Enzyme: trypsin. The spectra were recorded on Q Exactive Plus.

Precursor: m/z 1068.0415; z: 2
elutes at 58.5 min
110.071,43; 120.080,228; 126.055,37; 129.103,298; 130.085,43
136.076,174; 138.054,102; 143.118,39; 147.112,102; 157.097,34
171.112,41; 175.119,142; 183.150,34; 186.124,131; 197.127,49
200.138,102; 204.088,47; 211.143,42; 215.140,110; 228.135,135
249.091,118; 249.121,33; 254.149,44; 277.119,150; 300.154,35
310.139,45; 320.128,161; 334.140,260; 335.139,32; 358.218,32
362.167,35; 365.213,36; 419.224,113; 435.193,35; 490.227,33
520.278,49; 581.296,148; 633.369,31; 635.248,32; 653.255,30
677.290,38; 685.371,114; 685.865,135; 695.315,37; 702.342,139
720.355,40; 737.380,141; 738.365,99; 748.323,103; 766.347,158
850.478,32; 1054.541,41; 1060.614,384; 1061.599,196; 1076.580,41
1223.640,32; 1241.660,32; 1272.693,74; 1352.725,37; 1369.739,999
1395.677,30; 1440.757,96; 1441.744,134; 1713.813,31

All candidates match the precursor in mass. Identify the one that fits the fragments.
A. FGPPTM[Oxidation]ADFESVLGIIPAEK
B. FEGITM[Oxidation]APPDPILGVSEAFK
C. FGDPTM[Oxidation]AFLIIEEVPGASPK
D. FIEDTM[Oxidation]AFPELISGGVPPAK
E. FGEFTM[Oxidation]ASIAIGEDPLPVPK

Pick B, FEGITM[Oxidation]APPDPILGVSEAFK.

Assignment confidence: confident, 99%
Labelled peaks:
m/z 120.080: F immonium
m/z 129.103: y1-H2O
m/z 130.085: y1-NH3
m/z 143.118: internal GI-CO
m/z 147.112: y1
m/z 157.097: internal GV
m/z 171.112: internal GI
m/z 183.150: internal PI-CO
m/z 197.127: internal IT-H2O
m/z 211.143: internal PI
m/z 215.140: internal IT
m/z 249.091: internal TM[Oxidation]
m/z 249.121: a2
m/z 277.119: b2
m/z 300.154: internal EGI
m/z 310.139: internal PPD
m/z 320.128: internal TM[Oxidation]A
m/z 334.140: b3
m/z 365.213: y3
m/z 520.278: internal PPDPI
m/z 581.296: y5
m/z 677.290: b6-H2O
m/z 685.371: y13++
m/z 695.315: b6
m/z 720.355: y7-NH3
m/z 737.380: y7
m/z 748.323: b7-H2O
m/z 766.347: b7
m/z 850.478: y8
m/z 1060.614: y10
m/z 1272.693: y12
m/z 1352.725: y13-NH3
m/z 1369.739: y13
m/z 1440.757: y14